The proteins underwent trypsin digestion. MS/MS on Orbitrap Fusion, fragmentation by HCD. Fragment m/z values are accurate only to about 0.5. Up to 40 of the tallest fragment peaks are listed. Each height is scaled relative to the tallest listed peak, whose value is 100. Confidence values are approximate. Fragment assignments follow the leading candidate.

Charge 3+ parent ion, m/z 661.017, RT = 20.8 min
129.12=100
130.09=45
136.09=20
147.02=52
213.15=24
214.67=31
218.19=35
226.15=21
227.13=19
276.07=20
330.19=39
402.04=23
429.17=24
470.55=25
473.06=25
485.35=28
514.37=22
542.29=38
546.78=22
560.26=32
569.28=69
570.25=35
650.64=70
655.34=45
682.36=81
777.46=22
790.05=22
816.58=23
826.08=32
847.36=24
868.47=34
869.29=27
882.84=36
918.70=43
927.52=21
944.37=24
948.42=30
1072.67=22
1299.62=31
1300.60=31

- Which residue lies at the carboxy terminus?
  K, lysine.

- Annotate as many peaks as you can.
  a1 or y1-H2O	129.12
y1	147.02
y2	218.19
y8^2	473.06
b5	569.28
y11^2	650.64
prec-H2O^3	655.34
b6	682.36
b14^2	826.08
b15^2	882.84
y8-NH3	927.52
y8	944.37
y11	1299.62
y11+i	1300.60

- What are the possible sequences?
  RDSPLLPEEEEQRAIAK (near certain)

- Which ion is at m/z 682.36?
  The ion observed at m/z 682.36 is b6. It represents the first 6 residues (RDSPLL), charge 1+.

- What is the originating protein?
  Eukaryotic translation initiation factor 4 gamma 2 (XELAEV_18021771mg, A0A974HML4), residues 296 to 312; the same sequence is also encoded elsewhere (other genes: 3).

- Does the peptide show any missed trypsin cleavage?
  Yes: after R1 and R13 (2 in all).

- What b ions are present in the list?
  b5, b6, b14 and b15.